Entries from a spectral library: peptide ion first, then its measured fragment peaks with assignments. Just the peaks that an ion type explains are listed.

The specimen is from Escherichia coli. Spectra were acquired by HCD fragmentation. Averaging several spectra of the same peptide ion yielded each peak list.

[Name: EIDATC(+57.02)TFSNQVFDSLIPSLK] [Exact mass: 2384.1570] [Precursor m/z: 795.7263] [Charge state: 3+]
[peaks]
[444.282 10000] y4
[215.139 4495] a2
[120.081 3088] imm(F)
[1019.580 2019] y9
[340.151 1696] b3-18
[147.113 1520] y1
[260.197 1289] y2
[129.103 1247] y1-18
[225.124 1135] b2-18
[872.511 1100] y8
[557.367 1041] y5
[347.229 964] y3
[185.092 959] internal PS
[757.484 902] y7
[512.236 848] b5-18
[426.272 837] y4-18
[130.087 824] y1-17
[243.134 750] b2
[167.082 703] internal PS-18
[102.055 557] a1
[411.188 549] b4-18
[101.071 548] imm(Q)
[350.135 541] internal FDS
[201.124 533] internal SL
[332.125 518] internal FDS-18
[330.141 484] internal SNQ
[202.083 473] internal SN
[263.103 468] internal FD
[358.161 464] b3
[243.110 452] internal NQ
[235.108 421] internal FS
[316.151 403] internal DSL
//
P(correct): 99%

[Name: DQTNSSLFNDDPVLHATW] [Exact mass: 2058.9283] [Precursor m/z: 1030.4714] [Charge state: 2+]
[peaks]
[244.093 10000] b2
[823.445 6487] y7
[514.241 5035] y4
[1314.620 4479] y11
[345.140 3252] b3
[1167.540 3135] y10
[627.323 2690] y5
[227.066 2384] b2-17
[216.098 2069] a2
[1427.690 1793] y12
[327.130 1786] b3-18
[1601.759 1502] y14
[1514.717 1458] y13
[518.308 1429] internal PVLHA
[303.129 1372] internal TNS
[728.320 1252] b7-18
[205.097 1242] y1
//
P(correct): 99%

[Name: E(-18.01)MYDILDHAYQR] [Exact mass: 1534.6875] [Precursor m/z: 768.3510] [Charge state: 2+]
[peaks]
[521.171 10000] b4
[674.337 9829] y5
[902.449 9684] y7
[136.076 8759] imm(Y)
[789.365 8498] y6
[279.097 6655] internal YD
[537.279 4463] y4
[175.119 3890] y1
[466.242 3159] y3
[406.143 2948] b3
[508.272 2690] y8^2
[110.072 2268] imm(H)
[1015.527 1829] y8
[634.254 1819] b5
[1130.564 1684] y9
[451.727 1596] y7^2
//
P(correct): 99%

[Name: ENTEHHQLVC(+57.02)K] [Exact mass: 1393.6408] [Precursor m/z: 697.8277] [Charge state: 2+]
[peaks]
[307.143 10000] y2
[688.823 3064] prec-18^2
[129.102 2793] y1-18
[147.113 2727] y1
[110.072 2019] imm(H)
[406.212 2006] y3
[289.133 1776] y2-18
[784.413 1754] y6
[133.043 1462] imm(C(cam))
[495.226 1434] b8^2
[130.086 1385] y1-17
[438.683 1361] b7^2
[989.444 1315] b8
[429.678 1300] b7-18^2
[876.360 1294] b7
[1088.512 1245] b9
[290.116 1180] y2-17
[244.092 1104] b2
[461.240 1074] y7^2
[921.473 1065] y7
[486.220 1040] b8-18^2
[748.300 980] b6
[611.240 944] b5
[226.082 923] b2-18
[519.296 897] y4
[858.349 881] b7-18
[327.130 861] b3-18
[647.355 836] y5
[971.433 814] b8-18
[576.285 806] y9^2
[593.231 741] b5-18
[1070.503 741] b9-18
[633.307 704] y10^2
[730.291 692] b6-18
[102.055 671] a1
//
P(correct): 99%